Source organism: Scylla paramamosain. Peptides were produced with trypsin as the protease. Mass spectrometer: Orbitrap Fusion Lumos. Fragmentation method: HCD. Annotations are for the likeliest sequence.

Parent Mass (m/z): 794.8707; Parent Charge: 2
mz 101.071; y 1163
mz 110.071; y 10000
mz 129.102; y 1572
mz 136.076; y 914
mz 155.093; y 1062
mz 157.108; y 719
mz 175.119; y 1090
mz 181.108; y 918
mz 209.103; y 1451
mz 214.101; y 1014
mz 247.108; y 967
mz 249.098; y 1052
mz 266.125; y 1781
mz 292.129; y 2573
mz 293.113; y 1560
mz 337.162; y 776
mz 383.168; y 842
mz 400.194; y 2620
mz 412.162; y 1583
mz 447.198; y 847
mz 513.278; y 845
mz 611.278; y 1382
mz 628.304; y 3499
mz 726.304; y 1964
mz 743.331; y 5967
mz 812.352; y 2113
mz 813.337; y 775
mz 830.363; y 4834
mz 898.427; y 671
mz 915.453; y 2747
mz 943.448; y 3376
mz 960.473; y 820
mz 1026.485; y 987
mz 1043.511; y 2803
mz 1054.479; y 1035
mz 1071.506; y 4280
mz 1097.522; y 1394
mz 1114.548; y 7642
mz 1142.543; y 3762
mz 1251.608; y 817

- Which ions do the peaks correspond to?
  y3 +HQY = 447.198; b3 +RQD = 400.194; b4 +L = 513.278; b5 +D = 628.304; b6 +D = 743.331; b7 +S = 830.363; b8 +L = 943.448; b9 +Q = 1071.506; b10 +A = 1142.543; y2-H2O = 292.129; y2-NH3 = 293.113; b3-NH3 = 383.168; b5-NH3 = 611.278; b6-NH3 = 726.304; b7-H2O = 812.352; b7-NH3 = 813.337; b9-NH3 = 1054.479; a8 = 915.453; a9 = 1043.511; a10 = 1114.548; internal AH-CO = 181.108; internal AH = 209.103; internal HQ = 266.125; internal QAH = 337.162; imm(Q) = 101.071; imm(H) = 110.071; imm(Y) = 136.076

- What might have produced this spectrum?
  RQDLDDSLQAHQY (confident, 99%)